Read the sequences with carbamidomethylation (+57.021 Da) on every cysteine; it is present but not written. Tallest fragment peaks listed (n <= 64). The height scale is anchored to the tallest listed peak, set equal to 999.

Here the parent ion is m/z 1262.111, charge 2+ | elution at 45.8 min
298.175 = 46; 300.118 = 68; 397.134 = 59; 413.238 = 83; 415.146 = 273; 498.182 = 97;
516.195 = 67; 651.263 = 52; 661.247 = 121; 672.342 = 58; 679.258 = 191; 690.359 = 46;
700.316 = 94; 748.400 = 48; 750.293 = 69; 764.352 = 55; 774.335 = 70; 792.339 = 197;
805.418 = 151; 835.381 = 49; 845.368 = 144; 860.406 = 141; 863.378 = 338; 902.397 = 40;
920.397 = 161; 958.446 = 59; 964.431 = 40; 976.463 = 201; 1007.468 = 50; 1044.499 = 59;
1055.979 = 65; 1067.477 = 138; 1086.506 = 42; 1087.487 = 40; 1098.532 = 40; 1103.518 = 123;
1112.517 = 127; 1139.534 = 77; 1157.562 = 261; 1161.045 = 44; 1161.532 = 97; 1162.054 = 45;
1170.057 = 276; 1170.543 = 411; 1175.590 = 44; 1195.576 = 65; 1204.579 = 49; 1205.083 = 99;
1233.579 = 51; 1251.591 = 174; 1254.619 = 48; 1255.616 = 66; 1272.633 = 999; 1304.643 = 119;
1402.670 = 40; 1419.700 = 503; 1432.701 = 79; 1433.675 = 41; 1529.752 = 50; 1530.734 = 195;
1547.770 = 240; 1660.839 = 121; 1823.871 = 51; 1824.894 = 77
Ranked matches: {"ALPDSDTYIQFPNQQGPHTPSIP": 0.99}
Mods: none
Elemental formula: C113H167N29O37
Calculated mass: 2522.2078 Da
Intensity explained: 70%
Measured neutral mass: 2522.207 Da
Residues the ladder does not order: A1-L2, P3-T7, N13-Q15, P17-T19, P20-I22
Identified fragments: 298.175 y3-H2O; 300.118 int. PDS; 413.238 y4; 415.146 int. PDSD; 516.195 int. PDSDT; 679.258 int. PDSDTY; 700.316 b7; 748.400 y7; 805.418 y8; 835.381 a8; 845.368 b8-H2O; 863.378 b8; 958.446 b9-H2O; 976.463 b9; 1044.499 y10-NH3; 1086.506 b10-H2O; 1087.487 b10-NH3; 1112.517 y20-H2O++; 1139.534 b21-NH3++; 1157.562 y11-H2O; 1161.045 y21-H2O++; 1161.532 y21-NH3++; 1170.057 y21++; 1175.590 y11; 1195.576 b22-H2O++; 1204.579 b22++; 1205.083 b22++ iso1; 1233.579 b11-H2O; 1251.591 b11; 1254.619 y12-H2O; 1255.616 y12-NH3; 1272.633 y12; 1402.670 y13-NH3; 1419.700 y13; 1529.752 y14-H2O; 1530.734 y14-NH3; 1547.770 y14; 1660.839 y15

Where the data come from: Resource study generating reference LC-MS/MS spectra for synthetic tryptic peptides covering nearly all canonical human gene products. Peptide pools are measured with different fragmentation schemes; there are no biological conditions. Fragmentation = HCD. Source: synthetic peptides.